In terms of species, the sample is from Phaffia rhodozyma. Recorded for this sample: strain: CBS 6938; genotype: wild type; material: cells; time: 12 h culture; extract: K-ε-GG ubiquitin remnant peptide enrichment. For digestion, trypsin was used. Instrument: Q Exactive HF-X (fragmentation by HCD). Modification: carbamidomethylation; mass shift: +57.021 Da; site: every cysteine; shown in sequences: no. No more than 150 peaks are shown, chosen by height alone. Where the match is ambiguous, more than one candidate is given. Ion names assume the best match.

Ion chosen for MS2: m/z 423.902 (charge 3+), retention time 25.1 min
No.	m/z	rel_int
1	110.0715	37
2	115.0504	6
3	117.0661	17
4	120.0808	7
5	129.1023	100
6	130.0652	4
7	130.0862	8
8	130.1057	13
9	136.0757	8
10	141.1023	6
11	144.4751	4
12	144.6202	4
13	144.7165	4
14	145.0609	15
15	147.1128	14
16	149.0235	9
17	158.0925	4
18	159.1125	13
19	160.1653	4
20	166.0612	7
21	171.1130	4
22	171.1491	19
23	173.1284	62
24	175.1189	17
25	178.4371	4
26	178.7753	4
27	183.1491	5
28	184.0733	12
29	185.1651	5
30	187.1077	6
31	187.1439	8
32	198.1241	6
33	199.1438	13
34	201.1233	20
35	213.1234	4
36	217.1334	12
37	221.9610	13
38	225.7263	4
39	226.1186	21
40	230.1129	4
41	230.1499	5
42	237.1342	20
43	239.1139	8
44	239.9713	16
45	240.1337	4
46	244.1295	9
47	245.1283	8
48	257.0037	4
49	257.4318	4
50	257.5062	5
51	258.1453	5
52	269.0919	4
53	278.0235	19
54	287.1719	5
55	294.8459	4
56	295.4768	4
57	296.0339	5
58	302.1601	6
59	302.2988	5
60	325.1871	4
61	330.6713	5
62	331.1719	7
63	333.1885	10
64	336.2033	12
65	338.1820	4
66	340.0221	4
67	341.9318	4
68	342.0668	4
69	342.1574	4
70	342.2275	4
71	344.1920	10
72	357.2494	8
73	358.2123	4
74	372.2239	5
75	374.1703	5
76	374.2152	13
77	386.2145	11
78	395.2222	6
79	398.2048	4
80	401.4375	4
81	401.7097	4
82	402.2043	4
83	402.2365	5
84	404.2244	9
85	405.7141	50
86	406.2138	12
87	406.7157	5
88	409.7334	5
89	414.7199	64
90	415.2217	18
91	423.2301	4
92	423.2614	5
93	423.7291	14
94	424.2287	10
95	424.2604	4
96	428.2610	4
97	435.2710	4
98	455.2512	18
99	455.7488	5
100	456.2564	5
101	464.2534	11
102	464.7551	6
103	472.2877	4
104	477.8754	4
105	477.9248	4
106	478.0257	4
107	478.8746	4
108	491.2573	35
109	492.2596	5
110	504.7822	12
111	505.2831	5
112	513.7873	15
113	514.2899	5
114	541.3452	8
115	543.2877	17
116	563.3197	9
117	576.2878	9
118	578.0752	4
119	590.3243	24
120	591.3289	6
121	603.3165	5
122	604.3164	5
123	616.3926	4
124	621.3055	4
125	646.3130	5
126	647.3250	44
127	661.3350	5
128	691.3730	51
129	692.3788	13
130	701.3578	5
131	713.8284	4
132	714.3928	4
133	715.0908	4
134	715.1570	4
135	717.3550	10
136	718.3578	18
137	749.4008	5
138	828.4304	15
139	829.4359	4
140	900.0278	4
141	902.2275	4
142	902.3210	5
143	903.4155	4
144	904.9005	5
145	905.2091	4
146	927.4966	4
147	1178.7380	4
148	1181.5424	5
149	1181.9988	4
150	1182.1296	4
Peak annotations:
y8++ 414.7199
y7+ 691.3730
y8-H2O++ 405.7141
imm H 110.0715
y5+ 491.2573
y6+ 590.3243
b3-H2O+ 226.1186
y8++ isotope 415.2217
y9-H2O++ 455.2512
a2+ 117.0661
y1+ 175.1189
y8+ 828.4304
y10++ 513.7873
b2+ 145.0609
y7+ isotope 692.3788
int VVH 336.2033
y8-H2O++ isotope 406.2138
y10-H2O++ 504.7822
y9++ 464.2534
y4-H2O+ 386.2145
y3+ 333.1885
y4+ 404.2244
y11++ 563.3197
b3+ 244.1295
y6+ isotope 591.3289
y9++ isotope 464.7551
y9-H2O++ isotope 455.7488
y10++ isotope 514.2899
y10-H2O++ isotope 505.2831
y8-H2O++ 2nd isotope 406.7157
y5+ isotope 492.2596
int VSA 258.1453
y1-NH3+ 158.0925
int AGT 230.1129
int VHT 338.1820
y9+ 927.4966
int VVVH 435.2710
int VSA-H2O 240.1337
b4-H2O+ 325.1871
y8+ isotope 829.4359
Possible identities:
- GSVVVHTVSAGTR	99%
PTMs: none
Chemical formula: C53H92N18O18
Backbone bonds with an ion: 10 of 12
Source protein: Trehalose-6-phosphate synthase component TPS1 and related subunits (A0A0F7SYJ8)
Location: 1020-1032
Organism: Phaffia rhodozyma
Measured neutral mass: 1268.684 Da
Order not fixed by the main ion series: G1-S2, G11-T12